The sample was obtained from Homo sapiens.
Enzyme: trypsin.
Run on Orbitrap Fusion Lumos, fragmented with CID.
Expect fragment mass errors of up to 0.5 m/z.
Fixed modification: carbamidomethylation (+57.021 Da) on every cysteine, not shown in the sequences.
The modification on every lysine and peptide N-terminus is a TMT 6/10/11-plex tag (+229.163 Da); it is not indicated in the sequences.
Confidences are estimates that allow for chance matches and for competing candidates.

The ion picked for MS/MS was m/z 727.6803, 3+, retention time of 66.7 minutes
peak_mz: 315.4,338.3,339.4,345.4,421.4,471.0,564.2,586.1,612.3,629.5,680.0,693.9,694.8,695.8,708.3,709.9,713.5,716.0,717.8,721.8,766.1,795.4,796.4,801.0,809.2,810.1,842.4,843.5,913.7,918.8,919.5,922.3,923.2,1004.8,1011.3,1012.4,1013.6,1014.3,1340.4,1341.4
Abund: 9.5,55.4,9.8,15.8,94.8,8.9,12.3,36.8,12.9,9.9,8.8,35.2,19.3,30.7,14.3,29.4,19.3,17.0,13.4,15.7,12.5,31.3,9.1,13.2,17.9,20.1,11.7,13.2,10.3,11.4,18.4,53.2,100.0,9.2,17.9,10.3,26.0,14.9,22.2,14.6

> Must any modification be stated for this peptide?
Nope.

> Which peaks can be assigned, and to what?
y(2) +YR: 338.3
y(4) +PE: 564.2
y(6) +GS: 708.3
y(7) +S: 795.4
y(9) +SE: 1011.3
y(12) +VTE: 1340.4
y(17)++: 918.8
b(1) +D: 345.4
b(4)++ +GAR: 315.4
b(6)++ +PD: 421.4
b(7)++ +V: 471.0
b(9)++ +TE: 586.1
b(11)++ +SE: 693.9
b(13)++ +SG: 766.1
b(14)++ +S: 809.2
b(16)++ +PE: 922.3
a(8): 1013.6
b(4)-NH3 or y(11)-H2O++: 612.3
b(10)++ or b(4): 629.5
precursor-H2O+++: 721.8
y(7) isotope: 796.4
y(9) isotope: 1012.4
y(12) isotope: 1341.4

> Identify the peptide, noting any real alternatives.
DGARPDVTESESGSPEYR (high, 99%)

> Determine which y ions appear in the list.
y2, y4, y6, y7, y9, y12 and y17.

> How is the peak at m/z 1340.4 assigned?
m/z: 1340.4 | Ion: y(12) | Description: the last 12 residues (VTESESGSPEYR), charge 1+